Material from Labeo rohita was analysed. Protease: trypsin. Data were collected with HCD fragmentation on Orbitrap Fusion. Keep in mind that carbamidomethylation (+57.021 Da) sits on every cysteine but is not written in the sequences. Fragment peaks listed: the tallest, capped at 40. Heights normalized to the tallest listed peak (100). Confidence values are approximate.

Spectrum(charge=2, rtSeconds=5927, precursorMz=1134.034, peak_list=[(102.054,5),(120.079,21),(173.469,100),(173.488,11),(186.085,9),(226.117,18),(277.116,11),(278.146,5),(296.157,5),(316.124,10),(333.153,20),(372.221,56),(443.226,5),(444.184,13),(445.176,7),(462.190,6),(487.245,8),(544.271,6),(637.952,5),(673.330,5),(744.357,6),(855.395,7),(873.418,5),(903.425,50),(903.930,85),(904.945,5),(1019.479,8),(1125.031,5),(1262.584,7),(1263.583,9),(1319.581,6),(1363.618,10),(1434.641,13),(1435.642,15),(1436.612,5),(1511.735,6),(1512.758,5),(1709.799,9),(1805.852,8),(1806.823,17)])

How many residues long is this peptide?
The peptide is 19 residues long.

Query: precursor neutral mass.
2266.053 Da, from (m/z − 1.00728) × 2.

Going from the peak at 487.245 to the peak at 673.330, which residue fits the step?
The gap comes to 186.085. The residue that fits is tryptophan (W), residue mass 186.079.

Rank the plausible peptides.
1. QGFEPPTFTGWFQAWDPQK (confidence 99%)

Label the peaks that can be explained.
903.930 = y15^2+ 13C, 372.221 = y3, 903.425 = y15^2+, 120.079 = Imm-F, 333.153 = b3, 226.117 = internal PQ, 444.184 = b4-18, 277.116 = internal FE, 1363.618 = y11, 316.124 = b3-17, 186.085 = b2, 1263.583 = y10 13C, 1019.479 = y8, 1805.852 = y15, 487.245 = y4, 1262.584 = y10, 855.395 = y7-17, 445.176 = b4-17, 462.190 = b4, 544.271 = internal PPTFT, 744.357 = y6, 278.146 = internal PPT-18, 296.157 = internal PPT, 443.226 = internal PPTF, 1125.031 = p-18^2+, 673.330 = y5, 102.054 = Imm-E

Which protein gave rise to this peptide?
Villin-1 (ROHU_036546, A0A498N8P2), residues 1342 to 1360; the same sequence is also encoded elsewhere (other genes: 1).

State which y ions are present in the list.
y3, y4, y5, y6, y8, y10, y11 and y15.

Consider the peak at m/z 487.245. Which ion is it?
The ion at m/z 487.245 is y4, corresponding to the last 4 residues (DPQK), charge 1+.

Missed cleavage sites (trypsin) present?
Zero.